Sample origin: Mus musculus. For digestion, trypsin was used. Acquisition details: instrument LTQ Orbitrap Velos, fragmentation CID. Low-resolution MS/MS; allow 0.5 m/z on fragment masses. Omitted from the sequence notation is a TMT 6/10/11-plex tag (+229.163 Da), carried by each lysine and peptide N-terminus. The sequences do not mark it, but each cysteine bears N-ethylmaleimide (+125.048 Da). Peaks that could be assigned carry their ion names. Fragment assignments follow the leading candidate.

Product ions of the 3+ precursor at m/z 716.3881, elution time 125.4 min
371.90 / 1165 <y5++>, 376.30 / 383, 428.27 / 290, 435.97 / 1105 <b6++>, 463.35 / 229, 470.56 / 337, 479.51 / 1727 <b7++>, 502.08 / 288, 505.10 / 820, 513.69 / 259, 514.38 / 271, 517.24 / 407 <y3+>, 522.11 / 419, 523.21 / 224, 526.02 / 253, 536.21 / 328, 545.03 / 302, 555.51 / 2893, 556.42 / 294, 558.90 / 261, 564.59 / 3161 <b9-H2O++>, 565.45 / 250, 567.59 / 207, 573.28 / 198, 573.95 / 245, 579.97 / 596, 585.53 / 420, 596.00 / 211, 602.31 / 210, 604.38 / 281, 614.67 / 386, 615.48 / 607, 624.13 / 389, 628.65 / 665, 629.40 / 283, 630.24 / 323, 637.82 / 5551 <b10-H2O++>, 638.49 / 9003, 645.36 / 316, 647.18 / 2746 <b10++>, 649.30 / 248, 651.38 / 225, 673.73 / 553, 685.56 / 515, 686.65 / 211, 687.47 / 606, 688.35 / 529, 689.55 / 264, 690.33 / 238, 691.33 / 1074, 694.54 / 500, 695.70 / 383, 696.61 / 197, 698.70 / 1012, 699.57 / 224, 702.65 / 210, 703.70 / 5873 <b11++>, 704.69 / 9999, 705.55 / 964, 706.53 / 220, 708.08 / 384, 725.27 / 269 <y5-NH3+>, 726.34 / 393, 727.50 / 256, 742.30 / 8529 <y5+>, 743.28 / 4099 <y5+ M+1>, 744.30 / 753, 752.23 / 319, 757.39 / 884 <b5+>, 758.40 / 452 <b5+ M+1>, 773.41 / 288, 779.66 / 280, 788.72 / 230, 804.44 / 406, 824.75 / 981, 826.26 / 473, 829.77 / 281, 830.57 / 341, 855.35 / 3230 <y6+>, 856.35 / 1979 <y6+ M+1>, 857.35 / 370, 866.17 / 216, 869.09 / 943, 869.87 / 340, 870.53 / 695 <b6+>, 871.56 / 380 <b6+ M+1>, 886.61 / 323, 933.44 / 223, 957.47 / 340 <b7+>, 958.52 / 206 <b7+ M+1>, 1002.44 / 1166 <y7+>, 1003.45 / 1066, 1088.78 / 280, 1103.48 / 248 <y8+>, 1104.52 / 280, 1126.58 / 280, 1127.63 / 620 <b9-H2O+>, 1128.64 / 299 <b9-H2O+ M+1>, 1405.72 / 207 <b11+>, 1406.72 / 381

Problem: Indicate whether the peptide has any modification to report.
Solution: None.

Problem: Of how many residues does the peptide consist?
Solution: 16 residues long.

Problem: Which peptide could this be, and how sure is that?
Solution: VSVLELSSTFLPQCNR (confidence 0.99)

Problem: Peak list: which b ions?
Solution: b5, b6, b7, b10 and b11.